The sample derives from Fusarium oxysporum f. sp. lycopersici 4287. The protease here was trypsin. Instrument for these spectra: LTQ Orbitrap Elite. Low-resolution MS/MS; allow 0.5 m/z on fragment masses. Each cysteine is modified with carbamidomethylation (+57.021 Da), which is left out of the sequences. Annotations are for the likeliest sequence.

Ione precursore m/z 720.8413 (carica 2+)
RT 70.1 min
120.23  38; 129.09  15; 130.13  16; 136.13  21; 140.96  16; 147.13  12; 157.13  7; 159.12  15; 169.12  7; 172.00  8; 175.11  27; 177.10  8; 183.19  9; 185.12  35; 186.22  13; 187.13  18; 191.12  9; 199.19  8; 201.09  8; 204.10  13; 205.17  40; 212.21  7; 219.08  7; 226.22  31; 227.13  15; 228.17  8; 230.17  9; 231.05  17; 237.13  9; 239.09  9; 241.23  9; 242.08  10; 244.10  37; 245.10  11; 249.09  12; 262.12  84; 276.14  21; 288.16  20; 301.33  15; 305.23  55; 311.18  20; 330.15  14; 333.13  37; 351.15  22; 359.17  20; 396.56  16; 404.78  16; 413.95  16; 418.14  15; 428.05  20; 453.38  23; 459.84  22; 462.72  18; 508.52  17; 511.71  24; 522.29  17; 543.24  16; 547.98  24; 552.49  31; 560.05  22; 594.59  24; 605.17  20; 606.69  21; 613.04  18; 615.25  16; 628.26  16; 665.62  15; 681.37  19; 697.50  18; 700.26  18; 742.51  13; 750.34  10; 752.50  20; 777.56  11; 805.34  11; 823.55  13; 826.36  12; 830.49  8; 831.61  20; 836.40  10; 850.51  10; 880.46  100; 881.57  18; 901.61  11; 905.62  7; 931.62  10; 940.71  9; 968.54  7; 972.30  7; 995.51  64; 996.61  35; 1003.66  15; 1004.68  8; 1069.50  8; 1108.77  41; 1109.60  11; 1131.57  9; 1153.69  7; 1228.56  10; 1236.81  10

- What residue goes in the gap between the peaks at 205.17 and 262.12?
  The distance between the peaks is 56.95, which fits the residue mass of glycine (G), 57.02.

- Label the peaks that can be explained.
  175.11  y1
276.14  y2
552.49  y4
681.37  y5
752.50  y6
823.55  y7
880.46  y8
995.51  y9
1108.77  y10
205.17  b2
262.12  b3
333.13  b4
157.13  y1-H2O
187.13  b2-H2O
244.10  b3-H2O
543.24  b6-H2O
177.10  a2
305.23  a4
881.57  y8 iso1
996.61  y9 iso1
1109.60  y10 iso1

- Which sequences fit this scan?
  FGGALDGAAEEFTR - 99%